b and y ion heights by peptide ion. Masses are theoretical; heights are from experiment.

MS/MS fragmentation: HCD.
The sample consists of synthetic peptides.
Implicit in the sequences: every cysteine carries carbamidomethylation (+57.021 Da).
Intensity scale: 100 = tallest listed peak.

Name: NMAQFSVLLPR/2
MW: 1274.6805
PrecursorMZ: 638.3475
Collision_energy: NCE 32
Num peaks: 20
175.119 8 y(1)
246.091 100 b(2)
272.172 55 y(2)
317.128 58 b(3)
385.256 30 y(3)
416.258 1 y(7)(2+)
445.186 9 b(4)
480.287 1 y(8)(2+)
498.340 33 y(4)
581.326 2 y(10)(2+)
592.255 5 b(5)
597.408 20 y(5)
679.287 1 b(6)
684.440 70 y(6)
778.355 1 b(7)
831.509 94 y(7)
891.439 1 b(8)
959.567 68 y(8)
1030.604 82 y(9)
1161.645 1 y(10)

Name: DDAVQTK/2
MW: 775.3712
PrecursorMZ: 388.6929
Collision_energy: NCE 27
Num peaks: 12
147.113 13 y(1)
231.061 69 b(2)
238.147 1 y(4)(2+)
248.160 38 y(2)
273.666 1 y(5)(2+)
302.098 25 b(3)
331.179 1 y(6)(2+)
376.219 36 y(3)
401.167 2 b(4)
475.287 66 y(4)
546.325 100 y(5)
661.352 12 y(6)

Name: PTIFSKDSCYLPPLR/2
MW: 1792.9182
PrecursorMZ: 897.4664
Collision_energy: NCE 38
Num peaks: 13
175.119 34 y(1)
199.108 61 b(2)
312.192 19 b(3)
385.256 12 y(3)
482.309 100 y(4)
595.393 13 y(5)
758.456 8 y(6)
918.487 7 y(7)
1005.519 51 y(8)
1120.546 43 y(9)
1248.641 21 y(10)
1335.673 50 y(11)
1482.741 28 y(12)

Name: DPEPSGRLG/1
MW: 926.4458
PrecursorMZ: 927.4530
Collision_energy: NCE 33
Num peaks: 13
189.123 1 y(2)
213.087 1 b(2)
342.130 1 b(3)
345.224 1 y(3)
402.246 1 y(4)
439.182 1 b(4)
489.278 1 y(5)
526.214 1 b(5)
586.331 19 y(6)
715.373 1 y(7)
739.337 1 b(7)
812.426 100 y(8)
852.421 1 b(8)

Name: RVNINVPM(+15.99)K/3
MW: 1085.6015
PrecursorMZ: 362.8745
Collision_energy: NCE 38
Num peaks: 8
147.113 78 y(1)
196.104 3 y(3)(2+)
256.177 18 b(2)
294.148 31 y(2)
370.220 100 b(3)
391.201 55 y(3)
483.304 24 b(4)
597.347 29 b(5)

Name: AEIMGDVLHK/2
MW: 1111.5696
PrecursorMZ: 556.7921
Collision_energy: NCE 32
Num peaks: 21
147.113 7 y(1)
201.087 98 b(2)
284.172 33 y(2)
314.171 38 b(3)
334.690 1 y(6)(2+)
397.256 12 y(3)
400.210 10 y(7)(2+)
445.212 1 b(4)
456.752 19 y(8)(2+)
496.324 13 y(4)
502.233 1 b(5)
521.273 2 y(9)(2+)
611.351 6 y(5)
617.260 1 b(6)
668.373 87 y(6)
716.328 1 b(7)
799.413 100 y(7)
829.412 1 b(8)
912.497 46 y(8)
966.471 1 b(9)
1041.540 1 y(9)

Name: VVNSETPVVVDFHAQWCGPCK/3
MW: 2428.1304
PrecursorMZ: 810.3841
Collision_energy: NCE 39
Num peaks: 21
147.113 19 y(1)
199.144 100 b(2)
307.143 26 y(2)
313.187 25 b(3)
404.196 54 y(3)
461.218 81 y(4)
572.245 20 y(9)(2+)
621.248 66 y(5)
645.779 15 y(10)(2+)
703.292 5 y(11)(2+)
752.827 5 y(12)(2+)
802.361 21 y(13)(2+)
807.328 66 y(6)
900.421 5 y(15)(2+)
935.386 35 y(7)
1006.423 66 y(8)
1143.482 40 y(9)
1290.551 18 y(10)
1405.578 25 y(11)
1504.646 18 y(12)
1603.714 12 y(13)

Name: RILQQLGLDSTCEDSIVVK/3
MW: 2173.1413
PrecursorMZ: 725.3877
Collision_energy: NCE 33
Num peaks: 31
147.113 30 y(1)
246.181 35 y(2)
256.171 14 b(4)(2+)
270.192 8 b(2)
320.200 24 b(5)(2+)
345.250 24 y(3)
376.742 9 b(6)(2+)
383.277 30 b(3)
405.253 19 b(7)(2+)
458.334 5 y(4)
461.795 3 b(8)(2+)
475.237 13 y(8)(2+)
511.335 50 b(4)
519.309 2 b(9)(2+)
525.760 5 y(9)(2+)
545.366 18 y(5)
562.825 3 b(10)(2+)
639.394 97 b(5)
660.393 27 y(6)
752.478 50 b(6)
789.435 32 y(7)
809.499 100 b(7)
922.583 32 b(8)
949.466 57 y(8)
1037.610 41 b(9)
1050.514 23 y(9)
1124.642 13 b(10)
1137.546 18 y(10)
1225.690 8 b(11)
1252.573 22 y(11)
1422.678 8 y(13)